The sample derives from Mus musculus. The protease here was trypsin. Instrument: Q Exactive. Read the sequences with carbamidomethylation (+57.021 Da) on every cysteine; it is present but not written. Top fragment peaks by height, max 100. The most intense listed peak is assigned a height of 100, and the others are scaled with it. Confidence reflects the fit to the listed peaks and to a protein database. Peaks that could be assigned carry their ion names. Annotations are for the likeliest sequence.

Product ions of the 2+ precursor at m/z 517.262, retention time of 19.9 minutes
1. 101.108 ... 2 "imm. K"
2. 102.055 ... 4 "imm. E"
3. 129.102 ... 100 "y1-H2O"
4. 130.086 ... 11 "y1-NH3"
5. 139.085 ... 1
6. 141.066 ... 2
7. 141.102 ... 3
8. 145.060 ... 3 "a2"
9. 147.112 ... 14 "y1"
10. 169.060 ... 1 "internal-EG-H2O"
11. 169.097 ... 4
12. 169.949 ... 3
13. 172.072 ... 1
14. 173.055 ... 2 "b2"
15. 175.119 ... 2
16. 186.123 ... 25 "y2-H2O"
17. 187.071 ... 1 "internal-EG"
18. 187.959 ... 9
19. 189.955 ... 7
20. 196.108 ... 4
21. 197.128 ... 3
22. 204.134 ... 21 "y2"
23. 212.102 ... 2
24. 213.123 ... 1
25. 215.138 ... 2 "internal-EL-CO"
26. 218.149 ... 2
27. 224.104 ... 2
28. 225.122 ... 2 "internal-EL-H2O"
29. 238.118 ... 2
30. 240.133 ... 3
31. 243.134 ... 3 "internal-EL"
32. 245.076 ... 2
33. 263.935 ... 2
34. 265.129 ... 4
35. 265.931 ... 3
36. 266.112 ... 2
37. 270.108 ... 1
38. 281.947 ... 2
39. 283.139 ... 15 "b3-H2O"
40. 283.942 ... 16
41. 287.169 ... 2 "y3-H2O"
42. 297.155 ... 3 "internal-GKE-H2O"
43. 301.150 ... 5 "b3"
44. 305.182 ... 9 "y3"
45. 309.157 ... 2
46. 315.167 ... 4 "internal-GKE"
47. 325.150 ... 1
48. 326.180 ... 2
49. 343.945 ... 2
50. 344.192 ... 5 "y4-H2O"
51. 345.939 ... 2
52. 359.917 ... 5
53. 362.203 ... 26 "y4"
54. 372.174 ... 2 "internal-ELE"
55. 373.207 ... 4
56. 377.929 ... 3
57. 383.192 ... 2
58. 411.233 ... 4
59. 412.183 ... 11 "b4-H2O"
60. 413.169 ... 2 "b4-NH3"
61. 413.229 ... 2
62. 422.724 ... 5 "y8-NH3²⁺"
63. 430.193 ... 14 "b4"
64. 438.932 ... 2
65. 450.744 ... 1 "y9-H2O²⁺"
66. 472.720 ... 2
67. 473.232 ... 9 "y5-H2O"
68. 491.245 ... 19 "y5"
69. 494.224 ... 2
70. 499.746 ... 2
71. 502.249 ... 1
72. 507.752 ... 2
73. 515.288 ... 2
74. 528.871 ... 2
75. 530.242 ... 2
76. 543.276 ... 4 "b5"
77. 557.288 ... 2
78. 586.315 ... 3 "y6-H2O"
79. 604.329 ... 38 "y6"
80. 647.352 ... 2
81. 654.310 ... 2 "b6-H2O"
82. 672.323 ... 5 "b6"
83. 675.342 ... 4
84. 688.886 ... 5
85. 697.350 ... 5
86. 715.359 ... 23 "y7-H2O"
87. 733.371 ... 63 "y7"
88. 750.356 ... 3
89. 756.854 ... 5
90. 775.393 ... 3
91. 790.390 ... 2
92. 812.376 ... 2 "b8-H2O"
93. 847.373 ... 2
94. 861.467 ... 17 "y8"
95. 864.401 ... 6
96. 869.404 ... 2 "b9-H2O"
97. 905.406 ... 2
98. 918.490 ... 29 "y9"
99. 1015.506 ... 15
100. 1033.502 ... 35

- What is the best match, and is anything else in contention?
    DGKELEGTGK [99%]

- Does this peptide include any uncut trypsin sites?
  1, after K3.

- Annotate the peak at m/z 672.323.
  m/z 672.323 is assigned as b6, that is, the first 6 residues (DGKELE), charge 1+.

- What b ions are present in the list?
  b2, b3, b4, b5 and b6.

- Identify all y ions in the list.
  y1, y2, y3, y4, y5, y6, y7, y8 and y9.